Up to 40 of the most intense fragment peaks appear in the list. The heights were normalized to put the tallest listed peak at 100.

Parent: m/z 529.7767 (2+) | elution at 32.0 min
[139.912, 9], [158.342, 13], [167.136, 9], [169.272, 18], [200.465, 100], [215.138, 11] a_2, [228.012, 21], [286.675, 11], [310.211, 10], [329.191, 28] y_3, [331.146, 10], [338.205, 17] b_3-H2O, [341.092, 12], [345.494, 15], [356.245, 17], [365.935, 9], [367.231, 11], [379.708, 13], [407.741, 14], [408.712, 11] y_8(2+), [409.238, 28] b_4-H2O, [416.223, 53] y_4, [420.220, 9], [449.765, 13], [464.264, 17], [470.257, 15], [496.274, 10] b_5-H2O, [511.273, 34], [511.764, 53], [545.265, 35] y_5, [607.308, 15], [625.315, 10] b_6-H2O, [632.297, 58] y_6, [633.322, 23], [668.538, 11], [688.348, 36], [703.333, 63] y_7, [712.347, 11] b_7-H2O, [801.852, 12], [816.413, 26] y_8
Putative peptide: Q[Deamidated]LIASESPGR (0.98)
Modified residues: deamidation on Q1
Molecular formula: C44H75N13O17
Monoisotopic mass: 1057.5404 Da
Error: -1.5 ppm
Explained intensity: 40%
Organism: Bombyx mori
Residues whose order the peaks leave open: Q1-L2, P8-R10

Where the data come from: The sample is from Bombyx mori. Proteins extracted, separated by SDS-PAGE, in-gel digested; peptides analysed by shotgun nanoflow LC-MS/MS on an Ettan MDLC system coupled to an LTQ-Orbitrap. Proteins were proteolysed with trypsin. The mass spectrometer was LTQ Orbitrap.